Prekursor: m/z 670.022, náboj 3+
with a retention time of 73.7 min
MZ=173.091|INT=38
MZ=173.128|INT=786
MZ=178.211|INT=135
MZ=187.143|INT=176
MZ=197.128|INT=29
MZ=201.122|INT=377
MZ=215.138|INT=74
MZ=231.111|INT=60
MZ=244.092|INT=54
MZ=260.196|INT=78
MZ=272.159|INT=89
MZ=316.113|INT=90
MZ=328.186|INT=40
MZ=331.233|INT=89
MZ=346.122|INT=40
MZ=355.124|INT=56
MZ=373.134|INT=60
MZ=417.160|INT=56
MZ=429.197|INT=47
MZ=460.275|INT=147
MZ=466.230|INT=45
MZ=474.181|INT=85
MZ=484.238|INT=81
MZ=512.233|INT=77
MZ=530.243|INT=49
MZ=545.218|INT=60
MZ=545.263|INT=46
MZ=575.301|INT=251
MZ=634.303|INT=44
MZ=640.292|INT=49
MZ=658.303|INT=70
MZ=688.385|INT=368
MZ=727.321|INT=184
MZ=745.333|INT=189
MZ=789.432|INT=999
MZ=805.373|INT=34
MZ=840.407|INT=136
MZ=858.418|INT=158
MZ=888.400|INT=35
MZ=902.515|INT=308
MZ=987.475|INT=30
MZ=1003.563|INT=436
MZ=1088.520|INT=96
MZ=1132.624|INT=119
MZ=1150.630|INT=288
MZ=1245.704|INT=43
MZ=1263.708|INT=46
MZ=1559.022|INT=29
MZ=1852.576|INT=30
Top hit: SLATEDQIFTITLDEALK
Assignment confidence: 0.99
Calculated mass: 2007.0412 Da; Explained intensity: 88%; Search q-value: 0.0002; Protein match: DNA topoisomerase 1 (topA, A0R5D9); Order taken from the database: S1-L2, T4-Q7, L17-K18
Peak assignments:
internal AT 173.09
a2 173.13
internal TI-CO 187.14
internal TI-H2O 197.13
b2 201.12
internal TI 215.14
internal DQ 244.09
y2 260.20
b3 272.16
internal DEA 316.11
y3 331.23
internal TED 346.12
internal EDQ-H2O 355.12
internal EDQ 373.13
internal ATED 417.16
internal LDEA 429.20
y4 460.28
internal TEDQ 474.18
b5-H2O 484.24
y5 575.30
y6 688.39
b7-H2O 727.32
b7 745.33
y7 789.43
b8-H2O 840.41
b8 858.42
y8 902.52
b9-H2O 987.48
y9 1003.56
b10-H2O 1088.52
y10-H2O 1132.62
y10 1150.63
y11-H2O 1245.70
y11 1263.71

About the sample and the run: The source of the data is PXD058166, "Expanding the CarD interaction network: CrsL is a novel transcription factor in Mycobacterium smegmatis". Sample origin: Mycolicibacterium smegmatis. Conditions of this sample: material: cells; genotype: CarD-FLAG; treatment: anhydrotetracycline induction; dose: 1 ng/mL anhydrotetracycline; time: exponential phase (6 h); medium: Middlebrook 7H9 with 0.2% glycerol and 0.05% Tween 80; extract: anti-FLAG immunoprecipitation eluate. The digest was prepared with trypsin. Instrument = Orbitrap Fusion Lumos; fragmentation = HCD.